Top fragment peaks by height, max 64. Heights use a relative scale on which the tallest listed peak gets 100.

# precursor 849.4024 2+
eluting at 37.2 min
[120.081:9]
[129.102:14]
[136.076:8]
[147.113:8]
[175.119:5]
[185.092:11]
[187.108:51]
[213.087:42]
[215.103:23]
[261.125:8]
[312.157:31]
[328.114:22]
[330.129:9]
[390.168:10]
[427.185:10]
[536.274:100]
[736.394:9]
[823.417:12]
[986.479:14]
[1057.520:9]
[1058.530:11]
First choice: DVDPDVAYSSIPYEK
Chance of being right: 0.99
Mods: none | Monoisotopic mass: 1696.7832 Da | Precursor error: +4.2 ppm | Bonds covered: 9 of 14 | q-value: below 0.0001 | Protein: Leukotriene A-4 hydrolase (Lta4h, P24527) | Organism: Mus musculus | Observed mass: 1696.790 Da
Explained peaks: 129.10 is y1-H2O+, 136.08 is immonium Y, 147.11 is y1+, 185.09 is int. DP-CO, 187.11 is a2+, 213.09 is int. DP, 215.10 is b2+, 261.13 is int. PY, 312.16 is int. VDP, 328.11 is int. DPD, 330.13 is b3+, 390.17 is int. PYE, 427.19 is b4+, 536.27 is y4+, 736.39 is y6+, 823.42 is y7+, 986.48 is y8+, 1057.52 is y9+, 1058.53 is y9+ isotope

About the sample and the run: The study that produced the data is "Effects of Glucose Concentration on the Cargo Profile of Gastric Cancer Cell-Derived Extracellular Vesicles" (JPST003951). This sample is of Mus musculus origin. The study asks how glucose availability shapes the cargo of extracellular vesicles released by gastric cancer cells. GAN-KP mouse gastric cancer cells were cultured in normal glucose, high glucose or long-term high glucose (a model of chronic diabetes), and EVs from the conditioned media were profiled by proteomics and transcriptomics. Recorded for this sample: strain: GAN-KP gastric cancer cells; material: extracellular vesicles from conditioned medium. Enzyme used for proteolysis: trypsin. Source instrument: Q Exactive.